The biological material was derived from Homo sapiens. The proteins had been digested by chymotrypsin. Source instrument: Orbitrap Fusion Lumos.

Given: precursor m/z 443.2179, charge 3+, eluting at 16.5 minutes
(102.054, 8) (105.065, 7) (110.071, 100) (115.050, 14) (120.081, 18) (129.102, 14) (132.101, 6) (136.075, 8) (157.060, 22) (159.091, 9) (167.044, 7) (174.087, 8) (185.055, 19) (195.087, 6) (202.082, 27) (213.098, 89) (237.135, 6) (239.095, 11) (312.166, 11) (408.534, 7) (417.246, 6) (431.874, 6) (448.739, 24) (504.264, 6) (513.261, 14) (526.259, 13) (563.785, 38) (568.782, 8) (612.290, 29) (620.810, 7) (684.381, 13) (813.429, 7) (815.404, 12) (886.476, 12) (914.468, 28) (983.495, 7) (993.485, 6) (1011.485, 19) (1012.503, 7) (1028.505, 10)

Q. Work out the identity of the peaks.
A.
- imm. E, 102.054
- imm. H, 110.071
- imm. W, 159.091
- a2, 174.087
- b2-NH3, 185.055
- y2-H2O, 195.087
- b2, 202.082
- y2, 213.098
- internal VH, 237.135
- y3, 312.166
- y7²⁺, 448.739
- y8²⁺, 513.261
- y9²⁺, 563.785
- y10-NH3²⁺, 612.290
- y10²⁺, 620.810

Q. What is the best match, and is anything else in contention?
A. {"SNTEERLWVHG": "near certain"}

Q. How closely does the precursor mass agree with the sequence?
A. Error +0.2 ppm vs. calculated m/z 443.2178.

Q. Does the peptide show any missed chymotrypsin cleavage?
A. 2 left uncut: after L7 and W8.